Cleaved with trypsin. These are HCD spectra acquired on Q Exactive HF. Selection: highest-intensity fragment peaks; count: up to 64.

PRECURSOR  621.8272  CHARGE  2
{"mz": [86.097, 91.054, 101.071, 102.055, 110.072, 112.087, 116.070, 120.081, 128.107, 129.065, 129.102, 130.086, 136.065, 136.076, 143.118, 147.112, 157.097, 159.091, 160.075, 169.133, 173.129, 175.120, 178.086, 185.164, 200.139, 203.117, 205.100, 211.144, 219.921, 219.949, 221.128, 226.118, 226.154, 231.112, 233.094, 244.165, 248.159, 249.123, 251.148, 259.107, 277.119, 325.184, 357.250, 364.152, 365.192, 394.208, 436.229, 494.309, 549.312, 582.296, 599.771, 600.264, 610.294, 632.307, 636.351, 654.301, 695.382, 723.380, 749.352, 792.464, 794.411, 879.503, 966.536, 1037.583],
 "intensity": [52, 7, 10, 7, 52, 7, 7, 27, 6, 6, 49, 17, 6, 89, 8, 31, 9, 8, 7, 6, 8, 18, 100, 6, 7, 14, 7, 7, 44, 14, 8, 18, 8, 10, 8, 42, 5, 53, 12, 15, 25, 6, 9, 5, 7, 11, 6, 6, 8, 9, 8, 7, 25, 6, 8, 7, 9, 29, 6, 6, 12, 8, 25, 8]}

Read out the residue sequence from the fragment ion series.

Precursor m/z 621.8272, charge 2+, neutral mass 1241.640 Da.

The y series is read from the C-terminus and starts from water plus a proton (19.018):
y1 147.112: +128.094 = K
y2 244.165: +97.053 = P
y3 357.250: +113.085 = L/I
y4 494.309: +137.059 = H
y ion 792.464: +298.155 = a gap, left open
y ion 879.503: +87.039 = S
y ion 966.536: +87.033 = S
y ion 1037.583: +71.047 = A
Difference between MH+ and the last y ion: 205.06 = Y with the terminal +42.01

With a proton (1.007) as the starting point, the b ladder from the N-terminus reads:
b2 277.119: +276.112 = possibly E + F
b3 364.152: +87.033 = S
b ion 749.352: +385.200 = a gap, left open

These steps get as far as [Acetyl]-YASS(298.155 Da)HLPK, leaving the gaps open. L = Leu or Ile.

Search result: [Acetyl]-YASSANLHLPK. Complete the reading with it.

298.155: ANL, 298.164 by calculation
Whole peptide: calculated 1241.640 Da, measured 1241.640.

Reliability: 0.85
Identified fragments: 86.097 [imm L/I], 110.072 [imm H], 129.102 [y1-H2O], 130.086 [y1-NH3], 136.076 [imm Y], 147.112 [y1], 178.086 [a1], 211.144 [int(LP)], 226.154 [y2-H2O], 244.165 [y2], 249.123 [a2], 251.148 [int(LH)], 259.107 [b2-H2O], 277.119 [b2], 357.250 [y3], 364.152 [b3], 365.192 [int(NLH)], 436.229 [int(ANLH)], 494.309 [y4], 749.352 [b7], 792.464 [y7], 879.503 [y8], 966.536 [y9], 1037.583 [y10]